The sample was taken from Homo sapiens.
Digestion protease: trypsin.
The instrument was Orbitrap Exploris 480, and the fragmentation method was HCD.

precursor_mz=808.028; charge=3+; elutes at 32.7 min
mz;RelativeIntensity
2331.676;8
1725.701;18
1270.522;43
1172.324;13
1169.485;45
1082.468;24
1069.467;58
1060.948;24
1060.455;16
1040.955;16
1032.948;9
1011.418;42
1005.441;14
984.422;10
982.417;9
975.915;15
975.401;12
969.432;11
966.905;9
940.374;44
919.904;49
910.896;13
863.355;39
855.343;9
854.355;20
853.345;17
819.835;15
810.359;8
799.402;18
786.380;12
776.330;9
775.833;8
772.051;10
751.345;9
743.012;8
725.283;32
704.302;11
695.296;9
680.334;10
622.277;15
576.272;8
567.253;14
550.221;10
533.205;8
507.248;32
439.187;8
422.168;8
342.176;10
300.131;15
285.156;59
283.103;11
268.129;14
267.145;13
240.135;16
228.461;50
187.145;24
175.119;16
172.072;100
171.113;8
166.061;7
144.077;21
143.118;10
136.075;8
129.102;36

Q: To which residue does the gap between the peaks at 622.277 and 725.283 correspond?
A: The difference is 103.006, which corresponds to cysteine (C), residue mass 103.009.

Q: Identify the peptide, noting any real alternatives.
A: NGLGNQLSSGSHTSAASQCDSASSR
Probability correct: 99%
Runners-up: none

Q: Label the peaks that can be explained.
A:
m/z 143.118: internal GL-CO
m/z 144.077: a(2)
m/z 171.113: internal GL
m/z 172.072: b(2)
m/z 175.119: y(1)
m/z 267.145: b(3)-H2O
m/z 268.129: b(3)-NH3
m/z 285.156: b(3)
m/z 300.131: internal GNQ
m/z 342.176: b(4)
m/z 439.187: b(5)-NH3
m/z 507.248: y(5)
m/z 567.253: b(6)-NH3
m/z 622.277: y(6)
m/z 680.334: b(7)-NH3
m/z 695.296: y(14)-H2O²⁺
m/z 704.302: y(14)²⁺
m/z 725.283: y(7)
m/z 776.330: y(16)²⁺
m/z 819.835: y(17)²⁺
m/z 853.345: y(8)
m/z 854.355: y(18)-H2O²⁺
m/z 863.355: y(18)²⁺
m/z 910.896: y(19)-H2O²⁺
m/z 919.904: y(19)²⁺
m/z 940.374: y(9)
m/z 975.401: y(20)-NH3²⁺
m/z 1011.418: y(10)
m/z 1040.955: y(21)²⁺
m/z 1060.455: y(22)-H2O²⁺
m/z 1060.948: y(22)-NH3²⁺
m/z 1069.467: y(22)²⁺
m/z 1082.468: y(11)
m/z 1169.485: y(12)
m/z 1270.522: y(13)
m/z 1725.701: y(18)

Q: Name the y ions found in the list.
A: y1, y5, y6, y7, y8, y9, y10, y11, y12, y13, y14, y16, y17, y18, y19, y21 and y22.

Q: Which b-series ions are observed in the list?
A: b2, b3 and b4.

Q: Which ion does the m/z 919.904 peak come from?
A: Peak at m/z 919.904, assigned y(19)²⁺: the last 19 residues (LSSGSHTSAASQCDSASSR), charge 2+.

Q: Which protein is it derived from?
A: Threonylcarbamoyladenosine tRNA methylthiotransferase (CDKAL1, Q5VV42), residues 520 to 544.